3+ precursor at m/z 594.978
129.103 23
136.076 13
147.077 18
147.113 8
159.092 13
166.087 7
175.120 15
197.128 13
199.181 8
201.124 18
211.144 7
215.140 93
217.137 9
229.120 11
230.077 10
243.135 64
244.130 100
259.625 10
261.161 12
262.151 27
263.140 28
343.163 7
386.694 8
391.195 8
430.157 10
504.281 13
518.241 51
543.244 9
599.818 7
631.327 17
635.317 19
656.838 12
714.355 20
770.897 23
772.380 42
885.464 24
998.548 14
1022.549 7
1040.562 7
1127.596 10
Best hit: LEIDNAELLHMLESR, 99%
Mods: none
Calculated monoisotopic mass: 1781.8982 Da
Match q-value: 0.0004
Source protein: Polyadenylate-binding protein (NEMVEDRAFT_v1g230864, A7SSV8)
Taxon: Nematostella vectensis
Measured neutral mass: 1781.912 Da
Peak annotations: y4-NH3 2+ = 244.130 | a2 = 215.140 | b2 = 243.135 | y6 = 772.380 | y2 = 262.151 | y7 = 885.464 | y13 2+ = 770.897 | y12 2+ = 714.355 | y5 = 635.317 | int(ID-CO) = 201.124 | y1 = 175.120 | y8 = 998.548 | y4 = 504.281 | y11 2+ = 656.838 | int(ID) = 229.120 | int(DN) = 230.077 | y9 = 1127.596 | int(DNAE) = 430.157 | y6 2+ = 386.694 | y3 = 391.195 | y10 2+ = 599.818 | int(IDN) = 343.163

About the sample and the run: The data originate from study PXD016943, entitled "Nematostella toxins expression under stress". Origin (species): Nematostella vectensis. The sample: material: whole polyps (3 females pooled); strain: North Carolina population; treatment: control (20 °C, normal conditions). The proteins were cleaved with trypsin. The spectra come from Q Exactive, and fragmentation was by HCD.